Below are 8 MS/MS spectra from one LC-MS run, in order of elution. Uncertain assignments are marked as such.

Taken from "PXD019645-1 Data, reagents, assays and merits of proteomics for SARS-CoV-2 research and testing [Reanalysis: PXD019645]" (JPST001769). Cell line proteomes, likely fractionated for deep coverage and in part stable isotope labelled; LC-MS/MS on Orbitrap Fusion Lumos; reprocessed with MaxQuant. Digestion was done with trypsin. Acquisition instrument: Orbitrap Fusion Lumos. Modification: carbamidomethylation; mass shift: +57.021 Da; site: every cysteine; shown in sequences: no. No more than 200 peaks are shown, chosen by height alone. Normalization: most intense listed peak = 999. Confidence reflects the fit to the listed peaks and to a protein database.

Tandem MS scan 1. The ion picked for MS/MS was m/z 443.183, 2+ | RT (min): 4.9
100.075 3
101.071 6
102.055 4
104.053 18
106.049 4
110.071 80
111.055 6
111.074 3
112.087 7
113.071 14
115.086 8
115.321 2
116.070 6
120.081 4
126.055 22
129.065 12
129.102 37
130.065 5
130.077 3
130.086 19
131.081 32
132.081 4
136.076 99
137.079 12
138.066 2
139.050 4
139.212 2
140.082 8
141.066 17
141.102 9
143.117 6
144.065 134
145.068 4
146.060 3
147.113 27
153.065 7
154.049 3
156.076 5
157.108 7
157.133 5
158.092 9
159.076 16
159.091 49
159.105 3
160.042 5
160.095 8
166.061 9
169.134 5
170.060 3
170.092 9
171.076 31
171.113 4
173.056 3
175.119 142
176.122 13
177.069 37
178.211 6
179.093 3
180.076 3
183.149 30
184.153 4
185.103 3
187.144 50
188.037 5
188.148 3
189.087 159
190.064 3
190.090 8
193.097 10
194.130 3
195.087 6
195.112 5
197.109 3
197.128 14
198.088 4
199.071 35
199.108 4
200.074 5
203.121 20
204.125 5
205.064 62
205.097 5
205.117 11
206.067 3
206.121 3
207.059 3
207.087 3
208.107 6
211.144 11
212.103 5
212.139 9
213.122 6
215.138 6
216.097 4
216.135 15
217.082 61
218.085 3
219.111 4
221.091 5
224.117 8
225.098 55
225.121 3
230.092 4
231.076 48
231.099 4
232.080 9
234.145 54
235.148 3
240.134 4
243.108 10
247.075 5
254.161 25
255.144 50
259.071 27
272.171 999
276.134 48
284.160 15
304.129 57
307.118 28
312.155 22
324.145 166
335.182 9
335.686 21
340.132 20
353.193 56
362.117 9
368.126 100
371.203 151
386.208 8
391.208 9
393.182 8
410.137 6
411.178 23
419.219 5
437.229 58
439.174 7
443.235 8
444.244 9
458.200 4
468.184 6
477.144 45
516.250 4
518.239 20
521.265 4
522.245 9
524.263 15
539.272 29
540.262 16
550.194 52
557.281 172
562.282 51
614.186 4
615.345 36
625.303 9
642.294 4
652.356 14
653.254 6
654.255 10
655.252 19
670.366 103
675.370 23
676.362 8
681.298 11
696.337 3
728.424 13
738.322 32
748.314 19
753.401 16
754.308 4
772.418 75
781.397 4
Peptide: M[Oxidation]GYMDPR - 99%
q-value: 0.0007
Explained peaks: {"272.171": "y2", "175.119": "y1", "368.126": "b3", "136.076": "imm. Y", "205.064": "b2", "304.129": "b3-64", "550.194": "b5-64", "255.144": "y2-17", "177.069": "a2", "738.322": "y6", "254.161": "y2-18", "518.239": "y4", "340.132": "a3", "104.053": "imm. M", "141.066": "b2-64", "176.122": "y1 isotope", "137.079": "imm. Y isotope", "681.298": "y5", "158.092": "y1-17", "112.087": "imm. R-17", "157.108": "y1-18", "410.137": "internal-YMD", "206.067": "b2 isotope"}

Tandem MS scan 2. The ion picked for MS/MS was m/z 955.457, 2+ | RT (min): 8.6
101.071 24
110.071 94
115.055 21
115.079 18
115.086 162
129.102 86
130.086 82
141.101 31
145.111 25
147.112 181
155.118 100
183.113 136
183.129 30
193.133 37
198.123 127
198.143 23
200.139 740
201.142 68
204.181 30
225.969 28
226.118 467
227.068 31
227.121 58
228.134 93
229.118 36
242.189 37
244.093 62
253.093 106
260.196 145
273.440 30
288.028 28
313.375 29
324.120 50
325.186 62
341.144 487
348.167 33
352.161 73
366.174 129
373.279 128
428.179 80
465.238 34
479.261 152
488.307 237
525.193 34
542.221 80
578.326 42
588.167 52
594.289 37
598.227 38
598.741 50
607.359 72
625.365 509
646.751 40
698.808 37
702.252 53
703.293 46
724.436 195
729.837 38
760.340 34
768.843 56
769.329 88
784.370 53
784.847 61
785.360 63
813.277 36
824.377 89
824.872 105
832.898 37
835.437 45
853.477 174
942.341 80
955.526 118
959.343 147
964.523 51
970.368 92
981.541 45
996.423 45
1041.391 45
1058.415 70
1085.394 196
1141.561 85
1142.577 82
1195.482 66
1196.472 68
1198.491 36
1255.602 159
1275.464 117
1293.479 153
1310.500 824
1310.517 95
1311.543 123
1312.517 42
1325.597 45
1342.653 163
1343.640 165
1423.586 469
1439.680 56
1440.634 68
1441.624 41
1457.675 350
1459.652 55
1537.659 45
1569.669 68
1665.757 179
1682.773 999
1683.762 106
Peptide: NLPQDSNCQEVHDLLK - 99%
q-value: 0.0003
Explained peaks: {"1682.773": "y14", "200.139": "a2", "625.365": "y5", "341.144": "internal-PQD", "226.118": "internal-PQ", "1457.675": "y12", "488.307": "y4", "724.436": "y6", "147.112": "y1", "1665.757": "y14-17", "853.477": "y7", "1342.653": "y11", "1255.602": "y10", "479.261": "internal-HDLL", "260.196": "y2", "366.174": "internal-EVH", "373.279": "y3", "198.123": "internal-PQ-28", "253.093": "internal-HD", "1683.762": "y14 isotope", "110.071": "imm. H", "228.134": "b2", "769.329": "b13^2+", "129.102": "y1-18", "1141.561": "y9", "130.086": "y1-17", "428.179": "internal-PQDS", "542.221": "internal-PQDSN", "352.161": "internal-VHD", "607.359": "y5-18", "1440.634": "y12-17", "201.142": "a2 isotope", "244.093": "internal-QD", "325.186": "b3", "784.847": "y13-17^2+", "227.121": "internal-PQ isotope", "702.252": "internal-PQDSNC", "784.370": "y13-18^2+", "964.523": "y8-17", "703.293": "b12-17^2+", "981.541": "y8", "1325.597": "y11-17", "832.898": "y14-18^2+", "229.118": "internal-EV", "348.167": "internal-EVH-18", "101.071": "imm. Q"}

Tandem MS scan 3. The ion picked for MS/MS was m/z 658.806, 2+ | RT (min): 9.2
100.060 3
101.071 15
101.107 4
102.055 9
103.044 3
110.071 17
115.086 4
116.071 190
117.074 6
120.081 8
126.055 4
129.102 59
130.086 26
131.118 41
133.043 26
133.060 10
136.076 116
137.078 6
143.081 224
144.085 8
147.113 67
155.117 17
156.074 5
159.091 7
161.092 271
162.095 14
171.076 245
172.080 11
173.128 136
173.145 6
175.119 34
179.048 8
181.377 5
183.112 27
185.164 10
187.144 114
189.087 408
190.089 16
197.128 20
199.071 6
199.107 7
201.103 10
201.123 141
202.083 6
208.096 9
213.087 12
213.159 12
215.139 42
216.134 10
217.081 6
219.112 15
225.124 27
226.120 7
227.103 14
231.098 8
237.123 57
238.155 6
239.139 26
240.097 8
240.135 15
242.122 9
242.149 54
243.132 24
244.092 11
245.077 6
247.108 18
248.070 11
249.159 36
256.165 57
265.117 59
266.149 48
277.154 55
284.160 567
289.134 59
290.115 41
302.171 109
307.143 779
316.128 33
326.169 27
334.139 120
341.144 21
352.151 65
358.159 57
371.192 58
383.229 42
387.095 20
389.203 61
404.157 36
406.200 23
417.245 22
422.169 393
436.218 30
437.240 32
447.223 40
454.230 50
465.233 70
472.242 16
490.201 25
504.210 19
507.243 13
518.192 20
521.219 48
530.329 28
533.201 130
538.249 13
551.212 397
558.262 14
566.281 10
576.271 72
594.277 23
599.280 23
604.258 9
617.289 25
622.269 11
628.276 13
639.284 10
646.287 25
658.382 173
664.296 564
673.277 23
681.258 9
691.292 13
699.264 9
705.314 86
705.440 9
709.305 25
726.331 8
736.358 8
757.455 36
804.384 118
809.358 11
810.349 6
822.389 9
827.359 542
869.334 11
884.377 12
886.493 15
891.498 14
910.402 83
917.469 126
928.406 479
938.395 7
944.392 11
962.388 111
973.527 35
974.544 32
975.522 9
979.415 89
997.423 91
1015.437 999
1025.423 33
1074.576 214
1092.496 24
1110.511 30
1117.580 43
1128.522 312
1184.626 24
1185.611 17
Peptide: STLSTYLEDCK - 99%
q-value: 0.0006
Explained peaks: {"1015.437": "y8", "307.143": "y2", "284.160": "b3-18", "664.296": "y5", "827.359": "y6", "928.406": "y7", "189.087": "b2", "551.212": "y4", "422.169": "y3", "1128.522": "y9", "161.092": "a2", "171.076": "b2-18", "201.123": "internal-LS", "173.128": "internal-LS-28", "533.201": "y4-18", "334.139": "internal-STY-18", "136.076": "imm. Y", "187.144": "internal-TL-28", "302.171": "b3", "997.423": "y8-18", "910.402": "y7-18", "465.233": "internal-LSTY", "147.113": "y1", "352.151": "internal-STY", "389.203": "b4", "129.102": "y1-18", "289.134": "y2-18", "265.117": "internal-TY", "371.192": "b4-18", "358.159": "internal-LED", "237.123": "internal-TY-28", "277.154": "internal-YL", "521.219": "internal-YLED", "215.139": "internal-TL", "290.115": "y2-17", "404.157": "y3-18", "249.159": "internal-YL-28", "1110.511": "y9-18", "225.124": "internal-LE-18", "183.112": "internal-LS-18", "130.086": "y1-17", "133.043": "imm. C(cam)", "646.287": "y5-18", "243.132": "internal-LE", "518.192": "internal-LEDC", "197.128": "internal-TL-18", "247.108": "internal-TY-18", "190.089": "b2 isotope", "472.242": "b5-18", "162.095": "a2 isotope", "507.243": "internal-TYLE", "172.080": "b2-18 isotope", "102.055": "imm. E", "217.081": "internal-ED-28", "137.078": "imm. Y isotope", "245.077": "internal-ED", "101.107": "imm. K"}

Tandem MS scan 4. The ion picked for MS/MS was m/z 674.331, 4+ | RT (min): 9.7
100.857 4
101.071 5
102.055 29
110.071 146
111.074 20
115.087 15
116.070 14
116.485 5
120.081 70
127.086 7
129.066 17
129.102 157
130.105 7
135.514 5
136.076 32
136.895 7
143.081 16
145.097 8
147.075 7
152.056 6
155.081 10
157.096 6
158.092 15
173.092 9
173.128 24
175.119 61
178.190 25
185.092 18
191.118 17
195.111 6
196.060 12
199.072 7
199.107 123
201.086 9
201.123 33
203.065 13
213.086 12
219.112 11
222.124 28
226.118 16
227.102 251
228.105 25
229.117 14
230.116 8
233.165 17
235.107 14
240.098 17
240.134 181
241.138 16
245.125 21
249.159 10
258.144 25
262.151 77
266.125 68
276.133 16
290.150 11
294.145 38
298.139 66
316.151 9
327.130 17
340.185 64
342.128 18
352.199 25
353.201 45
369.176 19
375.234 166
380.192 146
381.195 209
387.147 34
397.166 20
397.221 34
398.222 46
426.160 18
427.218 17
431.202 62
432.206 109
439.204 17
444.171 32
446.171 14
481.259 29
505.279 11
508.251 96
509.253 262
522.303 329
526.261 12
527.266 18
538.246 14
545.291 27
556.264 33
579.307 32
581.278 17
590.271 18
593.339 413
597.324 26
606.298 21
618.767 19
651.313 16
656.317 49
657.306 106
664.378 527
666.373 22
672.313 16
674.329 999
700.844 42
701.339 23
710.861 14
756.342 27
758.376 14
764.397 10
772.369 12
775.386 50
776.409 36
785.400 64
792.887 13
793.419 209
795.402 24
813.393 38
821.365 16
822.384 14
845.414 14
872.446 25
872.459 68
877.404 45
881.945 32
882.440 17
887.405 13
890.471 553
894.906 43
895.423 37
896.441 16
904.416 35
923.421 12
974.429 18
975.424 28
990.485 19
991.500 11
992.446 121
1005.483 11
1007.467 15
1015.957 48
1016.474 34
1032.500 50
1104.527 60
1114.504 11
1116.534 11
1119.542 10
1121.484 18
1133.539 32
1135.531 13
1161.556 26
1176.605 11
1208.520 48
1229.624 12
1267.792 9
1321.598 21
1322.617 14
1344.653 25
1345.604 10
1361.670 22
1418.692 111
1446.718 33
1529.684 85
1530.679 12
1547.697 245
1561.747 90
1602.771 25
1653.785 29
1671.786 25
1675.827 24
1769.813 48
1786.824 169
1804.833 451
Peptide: EKPELSEPSHLNGPSSDPEAAFLSR - 99%
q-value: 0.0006
Explained peaks: {"674.329": "parent^4+", "890.471": "y8", "664.378": "y6", "1804.833": "b17", "593.339": "y5", "522.303": "y4", "227.102": "internal-PE", "793.419": "y7", "240.134": "b2-18", "1786.824": "b17-18", "375.234": "y3", "110.071": "imm. H", "199.107": "internal-PE-28", "1418.692": "b13", "262.151": "y2", "120.081": "imm. F", "872.459": "y8-18", "298.139": "internal-PEA", "340.185": "internal-PEL", "785.400": "a7", "175.119": "y1", "1015.957": "b19^2+", "700.844": "b13-18^2+", "813.393": "b7", "201.123": "internal-LS", "556.264": "internal-PELSE", "579.307": "b5-18", "102.055": "a1", "597.324": "b5", "1161.556": "y11-18", "258.144": "b2", "1671.786": "b16-18", "228.105": "internal-PE isotope", "1344.653": "b12-17", "1602.771": "b15", "173.128": "internal-LS-28", "1361.670": "b12", "245.125": "y2-17", "606.298": "internal-PSHLNG", "111.074": "imm. H isotope", "369.176": "internal-PEAA", "185.092": "internal-PS", "342.128": "internal-DPE", "427.218": "internal-PELS", "581.278": "y11-18^2+", "191.118": "internal-AF-28", "143.081": "internal-AA", "241.138": "b2-18 isotope", "115.087": "internal-AA-28", "158.092": "y1-17", "758.376": "b14^2+", "845.414": "b16^2+", "792.887": "b15-18^2+", "203.065": "internal-SD", "213.086": "internal-DP", "1229.624": "b11-18", "772.369": "y15-17^2+", "1116.534": "b10-18", "505.279": "y4-17", "219.112": "internal-AF", "290.150": "internal-AAF", "155.081": "internal-GP", "201.086": "internal-EA", "173.092": "internal-EA-28", "127.086": "internal-GP-28", "157.096": "internal-PS-28"}

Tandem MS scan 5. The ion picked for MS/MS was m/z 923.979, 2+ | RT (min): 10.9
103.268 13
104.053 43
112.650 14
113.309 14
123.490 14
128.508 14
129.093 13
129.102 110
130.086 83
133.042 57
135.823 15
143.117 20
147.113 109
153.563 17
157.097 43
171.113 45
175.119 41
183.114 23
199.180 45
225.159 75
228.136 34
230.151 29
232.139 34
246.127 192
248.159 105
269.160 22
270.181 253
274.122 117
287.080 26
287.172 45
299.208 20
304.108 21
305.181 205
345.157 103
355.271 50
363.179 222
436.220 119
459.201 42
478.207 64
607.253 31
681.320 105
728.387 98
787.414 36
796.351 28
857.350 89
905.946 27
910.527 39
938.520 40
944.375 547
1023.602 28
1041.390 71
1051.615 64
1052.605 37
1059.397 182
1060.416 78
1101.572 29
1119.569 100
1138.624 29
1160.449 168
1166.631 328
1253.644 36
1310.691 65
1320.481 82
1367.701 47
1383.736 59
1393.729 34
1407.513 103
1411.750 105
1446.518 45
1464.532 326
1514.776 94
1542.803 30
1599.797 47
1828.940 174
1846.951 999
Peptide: CLANLRPLLDSGTMGTK - 99%
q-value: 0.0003
Explained peaks: {"1846.951": "parent", "1166.631": "b10", "305.181": "y3", "246.127": "a2", "436.220": "y4", "274.122": "b2", "129.102": "y1-18", "147.113": "y1", "248.159": "y2", "681.320": "y7", "1411.750": "b13", "345.157": "b3", "1119.569": "y11", "728.387": "b6", "130.086": "y1-17", "1310.691": "b12", "1051.615": "b9", "1383.736": "a13", "133.042": "a1", "1599.797": "b15", "287.172": "y3-18", "104.053": "imm. M", "459.201": "b4", "938.520": "b8", "910.527": "a8", "1253.644": "b11", "787.414": "y15^2+", "1393.729": "b13-18", "1101.572": "y11-18", "230.151": "y2-18", "796.351": "y8"}

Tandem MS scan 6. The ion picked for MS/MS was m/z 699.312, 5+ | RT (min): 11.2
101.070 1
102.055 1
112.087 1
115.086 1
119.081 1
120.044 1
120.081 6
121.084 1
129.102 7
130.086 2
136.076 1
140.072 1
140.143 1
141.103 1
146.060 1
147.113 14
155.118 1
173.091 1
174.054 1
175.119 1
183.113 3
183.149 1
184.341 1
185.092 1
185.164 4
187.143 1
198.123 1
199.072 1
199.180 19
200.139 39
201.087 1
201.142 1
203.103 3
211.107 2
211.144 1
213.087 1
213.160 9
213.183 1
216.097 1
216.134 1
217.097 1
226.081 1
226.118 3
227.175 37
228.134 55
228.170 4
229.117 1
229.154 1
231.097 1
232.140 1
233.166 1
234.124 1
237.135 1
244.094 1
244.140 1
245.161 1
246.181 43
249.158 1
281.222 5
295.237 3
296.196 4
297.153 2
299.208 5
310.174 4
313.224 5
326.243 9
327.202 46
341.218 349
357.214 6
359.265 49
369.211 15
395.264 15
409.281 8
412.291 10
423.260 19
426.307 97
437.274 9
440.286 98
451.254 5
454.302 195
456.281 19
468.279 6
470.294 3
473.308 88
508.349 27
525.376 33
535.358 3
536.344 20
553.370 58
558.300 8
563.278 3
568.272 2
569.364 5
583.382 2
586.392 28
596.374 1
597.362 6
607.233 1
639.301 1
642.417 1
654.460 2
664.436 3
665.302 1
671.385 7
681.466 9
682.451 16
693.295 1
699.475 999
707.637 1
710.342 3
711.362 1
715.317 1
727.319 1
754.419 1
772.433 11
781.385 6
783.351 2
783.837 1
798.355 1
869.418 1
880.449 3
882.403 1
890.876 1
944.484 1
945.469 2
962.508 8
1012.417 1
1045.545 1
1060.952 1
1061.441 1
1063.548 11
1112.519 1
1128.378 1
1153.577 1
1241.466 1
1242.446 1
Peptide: TEPQAAEAAENFLPDEDVHCDCLVAFGHHGR - 60%
Explained peaks: {"781.385": "y7", "120.081": "imm. F", "563.278": "y5", "710.342": "y6", "880.449": "y8", "203.103": "a2", "783.351": "y13^2+", "175.119": "y1", "213.087": "b2-18", "1153.577": "y10", "102.055": "imm. E", "232.140": "y2", "1060.952": "y18^2+", "231.097": "b2", "707.637": "y18^3+", "727.319": "b7", "1012.417": "y17^2+", "798.355": "b8", "101.070": "imm. Q", "121.084": "imm. F isotope", "112.087": "imm. R-17"}

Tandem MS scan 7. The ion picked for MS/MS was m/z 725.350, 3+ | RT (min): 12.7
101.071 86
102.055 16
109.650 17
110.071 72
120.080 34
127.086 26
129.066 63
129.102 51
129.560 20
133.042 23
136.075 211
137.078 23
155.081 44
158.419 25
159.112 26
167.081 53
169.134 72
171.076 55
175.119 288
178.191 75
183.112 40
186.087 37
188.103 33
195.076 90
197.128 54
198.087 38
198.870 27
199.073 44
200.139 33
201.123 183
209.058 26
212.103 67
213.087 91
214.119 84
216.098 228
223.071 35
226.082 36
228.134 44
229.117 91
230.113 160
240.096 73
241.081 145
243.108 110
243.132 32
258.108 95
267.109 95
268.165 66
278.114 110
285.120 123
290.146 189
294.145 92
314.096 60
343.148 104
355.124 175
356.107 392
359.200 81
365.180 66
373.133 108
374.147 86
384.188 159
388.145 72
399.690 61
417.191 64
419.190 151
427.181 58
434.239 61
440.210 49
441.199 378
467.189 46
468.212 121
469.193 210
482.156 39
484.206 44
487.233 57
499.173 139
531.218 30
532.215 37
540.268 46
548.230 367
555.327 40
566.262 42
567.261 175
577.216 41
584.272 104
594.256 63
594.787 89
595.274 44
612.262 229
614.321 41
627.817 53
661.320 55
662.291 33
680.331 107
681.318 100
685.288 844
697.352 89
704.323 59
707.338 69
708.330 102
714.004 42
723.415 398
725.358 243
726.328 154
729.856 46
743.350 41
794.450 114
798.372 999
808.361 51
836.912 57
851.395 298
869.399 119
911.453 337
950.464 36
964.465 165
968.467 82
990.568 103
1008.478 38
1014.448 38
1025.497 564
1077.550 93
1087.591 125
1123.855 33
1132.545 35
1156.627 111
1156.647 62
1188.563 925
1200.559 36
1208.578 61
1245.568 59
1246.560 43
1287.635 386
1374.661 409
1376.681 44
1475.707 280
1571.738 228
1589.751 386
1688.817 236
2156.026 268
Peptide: QEDLVNTSVYNILHEEDR - 99%
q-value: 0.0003
Explained peaks: {"798.372": "y6", "1188.563": "y9", "685.288": "y5", "1025.497": "y8", "1374.661": "y11", "356.107": "b3-17", "1589.751": "y13", "1287.635": "y10", "548.230": "y4", "911.453": "y7", "175.119": "y1", "1475.707": "y12", "1688.817": "y14", "216.098": "internal-NT", "1571.738": "y13-18", "136.075": "imm. Y", "469.193": "b4-17", "290.146": "y2", "201.123": "internal-DL-28", "355.124": "b3-18", "230.113": "a2", "419.190": "y3", "241.081": "b2-17", "468.212": "b4-18", "869.399": "b8-18", "278.114": "internal-YN", "373.133": "b3", "343.148": "y5^2+", "681.318": "b6-18", "258.108": "b2", "267.109": "internal-HE", "229.117": "internal-DL", "594.787": "y9^2+", "101.071": "a1", "214.119": "internal-VN", "968.467": "b9-18", "240.096": "b2-18", "110.071": "imm. H", "399.690": "y6^2+", "1245.568": "b11-18", "1376.681": "b12", "228.134": "internal-NI", "1008.478": "y8-17", "198.087": "internal-NT-18", "950.464": "y16-17^2+", "200.139": "internal-NI-28", "188.103": "internal-NT-28", "137.078": "imm. Y isotope", "102.055": "imm. E"}

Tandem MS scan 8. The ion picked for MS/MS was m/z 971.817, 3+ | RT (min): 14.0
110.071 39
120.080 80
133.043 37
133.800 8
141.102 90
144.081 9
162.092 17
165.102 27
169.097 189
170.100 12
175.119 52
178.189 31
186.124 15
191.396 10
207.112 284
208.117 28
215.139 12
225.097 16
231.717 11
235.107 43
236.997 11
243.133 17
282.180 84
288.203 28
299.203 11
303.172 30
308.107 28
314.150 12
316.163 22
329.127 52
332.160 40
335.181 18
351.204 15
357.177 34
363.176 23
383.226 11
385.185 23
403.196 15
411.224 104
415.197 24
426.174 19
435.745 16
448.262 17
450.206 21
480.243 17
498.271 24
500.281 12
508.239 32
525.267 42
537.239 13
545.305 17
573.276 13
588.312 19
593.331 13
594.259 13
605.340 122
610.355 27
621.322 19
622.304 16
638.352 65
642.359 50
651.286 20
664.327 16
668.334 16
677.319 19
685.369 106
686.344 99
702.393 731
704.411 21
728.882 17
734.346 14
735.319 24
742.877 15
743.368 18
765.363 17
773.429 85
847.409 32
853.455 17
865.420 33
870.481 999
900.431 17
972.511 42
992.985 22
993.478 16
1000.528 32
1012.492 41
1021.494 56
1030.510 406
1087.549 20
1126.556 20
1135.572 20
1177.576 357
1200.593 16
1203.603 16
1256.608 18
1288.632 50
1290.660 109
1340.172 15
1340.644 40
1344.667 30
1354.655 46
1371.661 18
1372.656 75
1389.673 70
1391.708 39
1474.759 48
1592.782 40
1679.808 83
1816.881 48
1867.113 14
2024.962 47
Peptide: SFPALENLGPAHSSNTLFCPAPPGYLR - 99%
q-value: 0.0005
Explained peaks: {"870.481": "y8", "702.393": "y6", "1030.510": "y9", "1177.576": "y10", "207.112": "a2", "169.097": "internal-PA", "605.340": "y5", "1290.660": "y11", "685.369": "y6-17", "411.224": "internal-PALE", "141.102": "internal-PA-28", "773.429": "y7", "282.180": "internal-PAL", "1679.808": "y15", "120.080": "imm. F", "638.352": "internal-PALENL", "1021.494": "y19^2+", "329.127": "internal-CPA", "175.119": "y1", "1816.881": "y16", "2024.962": "y19-17", "235.107": "b2", "525.267": "internal-PALEN", "1012.492": "y19-18^2+", "1592.782": "y14", "332.160": "b3", "110.071": "imm. H", "1391.708": "y12", "133.043": "imm. C(cam)", "357.177": "internal-LEN", "303.172": "y5^2+", "308.107": "internal-FC", "208.117": "a2 isotope", "288.203": "y2", "498.271": "b5-18", "415.197": "internal-PPGY", "385.185": "b4-18", "363.176": "internal-GPAH", "992.985": "y18^2+", "316.163": "internal-FPA", "1126.556": "y21-17^2+", "426.174": "internal-HSSN", "588.312": "y5-17", "243.133": "internal-LE", "853.455": "y8-17", "900.431": "y16-17^2+", "435.745": "y8^2+", "225.097": "internal-HS", "1340.172": "y25^2+", "403.196": "b4", "594.259": "internal-PAHSSN", "215.139": "internal-TL", "314.150": "b3-18", "170.100": "internal-PA isotope"}